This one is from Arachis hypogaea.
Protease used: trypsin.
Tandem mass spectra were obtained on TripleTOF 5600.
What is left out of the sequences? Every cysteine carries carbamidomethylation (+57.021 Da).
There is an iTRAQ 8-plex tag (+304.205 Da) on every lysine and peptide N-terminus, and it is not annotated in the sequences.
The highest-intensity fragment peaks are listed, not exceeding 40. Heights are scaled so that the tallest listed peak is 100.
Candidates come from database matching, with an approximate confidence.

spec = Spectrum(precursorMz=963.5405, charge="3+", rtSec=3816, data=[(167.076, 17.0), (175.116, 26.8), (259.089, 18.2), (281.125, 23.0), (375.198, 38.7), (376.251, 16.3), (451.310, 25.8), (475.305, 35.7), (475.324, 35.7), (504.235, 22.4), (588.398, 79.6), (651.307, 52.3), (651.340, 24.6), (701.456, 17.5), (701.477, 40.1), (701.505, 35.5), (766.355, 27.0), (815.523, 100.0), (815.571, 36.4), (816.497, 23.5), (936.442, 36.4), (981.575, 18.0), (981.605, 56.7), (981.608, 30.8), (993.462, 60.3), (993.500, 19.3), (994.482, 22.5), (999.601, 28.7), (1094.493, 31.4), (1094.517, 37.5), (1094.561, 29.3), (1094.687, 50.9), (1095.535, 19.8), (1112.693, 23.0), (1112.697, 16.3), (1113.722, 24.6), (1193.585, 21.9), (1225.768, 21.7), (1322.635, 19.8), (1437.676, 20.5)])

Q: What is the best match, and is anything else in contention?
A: AVLLNPSILLLDEVTGGLDFEAER 99%

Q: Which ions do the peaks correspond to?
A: 175.12 = y(1), 375.20 = y(3), 376.25 = b(1), 475.32 = b(2), 504.24 = y(4), 588.40 = b(3), 651.31 = y(5), 701.48 = b(4), 815.52 = b(5), 936.44 = y(8), 981.61 = b(7)-H2O, 993.46 = y(9), 999.60 = b(7), 1094.52 = y(10), 1094.56 = y(20)++, 1094.69 = b(8)-H2O, 1112.70 = b(8), 1193.59 = y(11), 1225.77 = b(9), 1322.64 = y(12), 1437.68 = y(13)

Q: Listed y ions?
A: y1, y3, y4, y5, y8, y9, y10, y11, y12, y13 and y20.

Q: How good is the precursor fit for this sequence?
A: Expected m/z 963.5356; deviation +5.1 ppm.